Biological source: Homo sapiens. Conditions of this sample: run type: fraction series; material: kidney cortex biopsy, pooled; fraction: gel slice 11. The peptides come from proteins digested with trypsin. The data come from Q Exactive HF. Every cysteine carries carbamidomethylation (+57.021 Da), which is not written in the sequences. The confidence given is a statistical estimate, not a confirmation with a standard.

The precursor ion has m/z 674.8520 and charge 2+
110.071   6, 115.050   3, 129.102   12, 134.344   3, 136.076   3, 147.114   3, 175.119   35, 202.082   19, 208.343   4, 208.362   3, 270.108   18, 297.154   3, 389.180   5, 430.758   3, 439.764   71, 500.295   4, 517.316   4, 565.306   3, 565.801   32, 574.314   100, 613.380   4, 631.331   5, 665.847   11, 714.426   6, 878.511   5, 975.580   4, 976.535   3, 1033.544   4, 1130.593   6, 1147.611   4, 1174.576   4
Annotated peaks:
* 574.314 = y10++
* 439.764 = y7++
* 175.119 = y1
* 565.801 = y10-NH3++
* 202.082 = b2
* 270.108 = internal PGD
* 665.847 = precursor-H2O++
* 1130.593 = y10-NH3
* 714.426 = y6-NH3
* 878.511 = y7
* 631.331 = y11++
* 613.380 = y5-NH3
* 500.295 = y4-NH3
* 1174.576 = b11
* 517.316 = y4
* 1033.544 = y9-NH3
* 1147.611 = y10
* 430.758 = y7-H2O++
* 565.306 = y10-H2O++
* 976.535 = y8-NH3
Candidate sequences:
1. SNPGDFTLSVRR (0.90)
Mods: none; Chemical formula: C57H93N19O19; Theoretical neutral mass: 1347.6895 Da; Bonds covered: 5 of 11; Protein: Tyrosine-protein phosphatase non-receptor type 11 (PTPN11, Q06124); Measured neutral mass: 1347.689 Da